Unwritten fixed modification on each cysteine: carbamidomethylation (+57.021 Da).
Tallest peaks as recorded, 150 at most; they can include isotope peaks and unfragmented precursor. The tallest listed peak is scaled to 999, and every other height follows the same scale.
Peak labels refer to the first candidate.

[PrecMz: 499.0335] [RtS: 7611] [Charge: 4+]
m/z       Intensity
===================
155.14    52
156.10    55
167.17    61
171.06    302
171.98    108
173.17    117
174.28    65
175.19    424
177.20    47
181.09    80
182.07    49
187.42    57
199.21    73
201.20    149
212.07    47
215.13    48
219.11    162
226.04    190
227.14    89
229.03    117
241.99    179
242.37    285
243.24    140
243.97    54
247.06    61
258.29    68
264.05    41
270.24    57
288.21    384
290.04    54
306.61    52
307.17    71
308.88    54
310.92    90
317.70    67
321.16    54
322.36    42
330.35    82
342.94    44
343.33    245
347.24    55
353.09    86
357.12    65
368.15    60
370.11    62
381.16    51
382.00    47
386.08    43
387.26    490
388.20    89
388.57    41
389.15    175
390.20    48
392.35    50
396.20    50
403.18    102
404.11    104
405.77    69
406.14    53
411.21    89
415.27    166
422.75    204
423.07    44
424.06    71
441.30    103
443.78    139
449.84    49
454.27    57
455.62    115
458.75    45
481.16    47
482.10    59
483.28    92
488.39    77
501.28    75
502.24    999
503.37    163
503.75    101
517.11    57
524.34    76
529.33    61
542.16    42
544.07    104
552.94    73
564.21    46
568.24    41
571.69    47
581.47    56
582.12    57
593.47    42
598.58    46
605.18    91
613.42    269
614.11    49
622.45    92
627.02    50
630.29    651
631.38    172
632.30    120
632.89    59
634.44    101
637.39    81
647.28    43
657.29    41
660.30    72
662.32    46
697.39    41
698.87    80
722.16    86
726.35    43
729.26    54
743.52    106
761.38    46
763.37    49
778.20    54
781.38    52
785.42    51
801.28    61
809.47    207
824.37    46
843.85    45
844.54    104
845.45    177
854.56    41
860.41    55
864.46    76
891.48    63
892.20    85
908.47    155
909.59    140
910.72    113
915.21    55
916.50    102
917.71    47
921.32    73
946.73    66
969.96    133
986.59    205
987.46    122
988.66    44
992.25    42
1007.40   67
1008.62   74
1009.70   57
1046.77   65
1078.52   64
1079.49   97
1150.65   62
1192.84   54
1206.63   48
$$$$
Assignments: 175.19 y1 +R, 288.21 y2 +I, 387.26 y3 +V, 502.24 y4 +D, 630.29 y5 +Q, 743.52 y6 +L, 844.54 y7 +T, 422.75 y7^2, 986.59 y9 +AA, 242.37 b2 +LK, 662.32 b5 +QEY, 809.47 b6 +F, 908.47 b7 +V, 1078.52 b9 +VA, 613.42 y5-NH3, 388.20 y3 isotope, 503.37 y4 isotope, 631.38 y5 isotope, 987.46 y9 isotope
Plausible peptides:
1. LKQEYFVVAATLQDVIR [very strong, 99%]
Elemental formula: C92H149N23O26
Monoisotopic mass: 1992.1044 Da
Share of listed intensity explained: 34%
Bond coverage: 13 of 16
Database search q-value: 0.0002
From protein: Glycogen phosphorylase, liver form (Pygl, Q9ET01)
Taxon: Mus musculus
Residues the ladder does not order: L1-K2, Q3-Y5

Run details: Organism of origin: Mus musculus. The protease used was trypsin. The fragment scans are low resolution (about ±0.5 m/z).